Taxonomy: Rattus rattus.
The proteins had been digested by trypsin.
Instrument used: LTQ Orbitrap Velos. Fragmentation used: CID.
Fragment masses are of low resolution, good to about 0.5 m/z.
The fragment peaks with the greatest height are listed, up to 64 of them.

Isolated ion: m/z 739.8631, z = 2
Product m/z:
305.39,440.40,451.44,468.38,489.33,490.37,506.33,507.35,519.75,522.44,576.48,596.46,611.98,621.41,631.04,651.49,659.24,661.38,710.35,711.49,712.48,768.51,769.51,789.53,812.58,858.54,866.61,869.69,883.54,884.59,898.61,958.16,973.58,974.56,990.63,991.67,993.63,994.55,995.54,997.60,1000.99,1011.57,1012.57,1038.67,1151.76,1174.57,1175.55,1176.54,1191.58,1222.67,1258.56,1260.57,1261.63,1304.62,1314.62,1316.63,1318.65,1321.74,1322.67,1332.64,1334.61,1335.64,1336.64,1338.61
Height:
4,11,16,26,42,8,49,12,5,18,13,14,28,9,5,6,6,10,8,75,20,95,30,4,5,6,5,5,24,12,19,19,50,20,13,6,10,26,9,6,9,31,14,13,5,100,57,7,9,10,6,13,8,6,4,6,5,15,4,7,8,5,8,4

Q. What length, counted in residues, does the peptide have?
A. Number of residues: 8.

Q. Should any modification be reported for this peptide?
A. Yes. What should be reported: an iTRAQ 8-plex tag on the N-terminus and dioxidation on W6.

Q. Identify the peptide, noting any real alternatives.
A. [+304.2054]-YQDFDW[+31.9898]LR - 0.90

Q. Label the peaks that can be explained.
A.
- a1, 440.40
- b1, 468.38
- y3-NH3, 489.33
- y3-NH3 M+1, 490.37
- y3, 506.33
- y3 M+1, 507.35
- b2, 596.46
- y4, 621.41
- b3, 711.49
- b3 M+1, 712.48
- y5, 768.51
- y5 M+1, 769.51
- b4, 858.54
- y6-NH3, 866.61
- y6, 883.54
- y6 M+1, 884.59
- b5, 973.58
- b5 M+1, 974.56
- y7-H2O, 993.63
- y7-NH3, 994.55
- y7-NH3 M+1, 995.54
- y7, 1011.57
- y7 M+1, 1012.57
- b6-NH3, 1174.57
- b6-NH3 M+1, 1175.55
- b6, 1191.58
- b7, 1304.62

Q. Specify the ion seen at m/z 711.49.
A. m/z 711.49 is labelled b3, which refers to the first 3 residues (YQD), charge 1+.

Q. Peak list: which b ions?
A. b1, b2, b3, b4, b5, b6 and b7.

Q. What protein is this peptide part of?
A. Sorting nexin-30 (Snx30, A0A0G2JUF2, Rattus norvegicus), residues 133 to 140.